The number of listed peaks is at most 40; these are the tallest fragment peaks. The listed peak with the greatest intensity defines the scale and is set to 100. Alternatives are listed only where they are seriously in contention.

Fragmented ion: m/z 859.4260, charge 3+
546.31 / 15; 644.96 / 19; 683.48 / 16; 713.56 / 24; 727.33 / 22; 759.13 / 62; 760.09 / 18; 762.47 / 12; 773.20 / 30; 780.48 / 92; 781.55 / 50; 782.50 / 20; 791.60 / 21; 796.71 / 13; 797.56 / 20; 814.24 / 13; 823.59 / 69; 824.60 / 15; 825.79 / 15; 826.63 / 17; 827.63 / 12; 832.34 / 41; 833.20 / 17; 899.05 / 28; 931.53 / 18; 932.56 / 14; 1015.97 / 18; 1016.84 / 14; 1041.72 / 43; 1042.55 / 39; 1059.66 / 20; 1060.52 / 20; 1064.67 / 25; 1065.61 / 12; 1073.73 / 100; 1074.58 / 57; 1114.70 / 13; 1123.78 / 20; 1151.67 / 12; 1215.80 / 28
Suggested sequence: TSNKPLM[+15.9949]IIHHLDEC[+47.9847]PHSQALK
Reliability: fairly confident
PTMs: oxidation on M7 and trioxidation on C15
Protein's organism: Homo sapiens
Measured neutral mass: 2575.256 Da
Order not shown by the fragments: T1-K4, P5-H10, H11-D13, A20-L21
Annotated peaks:
546.31  y_5
644.96  y_11^2 or b_11^2
683.48  y_6
713.56  y_12^2
759.13  b_13^2
762.47  y_7-H2O
780.48  y_7
781.55  y_7 13C
823.59  b_14^2
899.05  b_15^2
931.53  y_8
932.56  y_8 13C
1059.66  b_18^2
1073.73  y_18^2
1114.70  b_19-H2O^2
1123.78  b_19^2
1151.67  b_10
1215.80  b_21^2

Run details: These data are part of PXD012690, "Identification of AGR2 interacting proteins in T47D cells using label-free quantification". The biological material was derived from Homo sapiens. Sample details: strain: T47D; material: cell lysate pull-down eluate; medium: DMEM high glucose with 10% fetal bovine serum. Proteolysis: trypsin. The instrument in this experiment was LTQ Orbitrap Velos; ions were fragmented by CID. Fragment tolerance: 0.5 m/z.